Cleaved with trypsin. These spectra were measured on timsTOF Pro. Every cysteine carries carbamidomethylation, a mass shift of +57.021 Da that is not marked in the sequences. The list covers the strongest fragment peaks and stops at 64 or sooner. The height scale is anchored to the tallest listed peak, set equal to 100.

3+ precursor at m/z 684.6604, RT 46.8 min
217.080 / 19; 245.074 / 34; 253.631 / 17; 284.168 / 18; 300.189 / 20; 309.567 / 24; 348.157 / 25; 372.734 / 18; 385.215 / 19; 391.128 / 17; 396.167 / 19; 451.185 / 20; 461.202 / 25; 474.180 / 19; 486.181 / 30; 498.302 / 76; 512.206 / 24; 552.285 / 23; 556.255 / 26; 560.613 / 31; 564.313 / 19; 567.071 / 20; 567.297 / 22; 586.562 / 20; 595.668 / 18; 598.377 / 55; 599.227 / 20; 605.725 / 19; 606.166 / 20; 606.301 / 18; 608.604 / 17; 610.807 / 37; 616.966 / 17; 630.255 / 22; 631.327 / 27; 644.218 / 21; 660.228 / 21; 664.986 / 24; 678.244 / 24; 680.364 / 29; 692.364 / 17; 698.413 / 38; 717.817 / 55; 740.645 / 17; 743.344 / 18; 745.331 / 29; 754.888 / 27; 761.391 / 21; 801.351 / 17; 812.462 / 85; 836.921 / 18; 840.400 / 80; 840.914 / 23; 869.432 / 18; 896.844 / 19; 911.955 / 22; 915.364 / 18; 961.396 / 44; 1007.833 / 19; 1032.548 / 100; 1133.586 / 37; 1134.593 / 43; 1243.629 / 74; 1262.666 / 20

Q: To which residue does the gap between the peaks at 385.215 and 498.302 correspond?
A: Difference 113.087, in line with leucine or isoleucine (L/I) (residue mass 113.084).

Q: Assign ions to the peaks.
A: 284.168 y2, 385.215 y3, 498.302 y4, 698.413 y6, 812.462 y7, 1032.548 y9, 1133.586 y10, 567.297 y10²⁺, 631.327 y11²⁺, 761.391 y13²⁺, 245.074 b2, 678.244 b6, 1243.629 y11-H2O, 660.228 b6-H2O, 217.080 a2, 348.157 internal SM(+15.99)I, 1134.593 y10 M+1

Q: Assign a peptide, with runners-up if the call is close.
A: DEAQSM(+15.99)IQTGYNTVLTHK 0.99

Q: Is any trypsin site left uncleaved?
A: Missed cleavages: none.

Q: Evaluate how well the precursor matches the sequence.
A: From the calculated m/z, 684.6616, an error of -1.8 ppm follows.

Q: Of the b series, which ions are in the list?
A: b2 and b6.